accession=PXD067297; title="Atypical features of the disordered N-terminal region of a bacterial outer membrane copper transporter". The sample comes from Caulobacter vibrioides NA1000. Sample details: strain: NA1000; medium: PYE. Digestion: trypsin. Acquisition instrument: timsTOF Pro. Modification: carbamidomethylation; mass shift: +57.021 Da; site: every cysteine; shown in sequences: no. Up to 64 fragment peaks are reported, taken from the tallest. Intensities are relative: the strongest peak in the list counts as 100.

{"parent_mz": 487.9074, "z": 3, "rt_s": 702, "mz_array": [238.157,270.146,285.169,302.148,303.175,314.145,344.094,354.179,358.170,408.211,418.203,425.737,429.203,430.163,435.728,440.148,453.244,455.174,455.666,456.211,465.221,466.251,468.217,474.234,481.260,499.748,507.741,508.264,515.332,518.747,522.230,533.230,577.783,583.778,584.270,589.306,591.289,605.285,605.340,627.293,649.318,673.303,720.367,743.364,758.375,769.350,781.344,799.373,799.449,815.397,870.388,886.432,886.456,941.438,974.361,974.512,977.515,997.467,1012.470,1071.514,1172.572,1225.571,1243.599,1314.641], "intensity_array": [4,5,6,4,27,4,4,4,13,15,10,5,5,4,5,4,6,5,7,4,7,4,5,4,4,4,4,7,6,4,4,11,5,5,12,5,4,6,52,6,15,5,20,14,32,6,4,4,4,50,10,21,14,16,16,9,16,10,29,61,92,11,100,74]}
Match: FAATGQAGPKDDQR, probability 0.99
Formula: C61H96N20O22; Theoretical neutral mass: 1460.7008 Da; Explained intensity: 55%; Backbone bonds with an ion: 10 of 13; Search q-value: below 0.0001; Taxon: Caulobacter vibrioides; Observed mass: 1460.700 Da; Order not shown by the fragments: G5-Q6, P9-K10, Q13-R14
What each peak is:
y12	1243.599
y11	1172.572
y13	1314.641
y10	1071.514
y7	815.397
y6	758.375
y2	303.175
y8	886.432
int(ATGQ)	358.170
y4	533.230
y3	418.203
y9-NH3	997.467
y11-H2O²⁺	577.783
int(QAGP)	354.179
int(GQAG)	314.145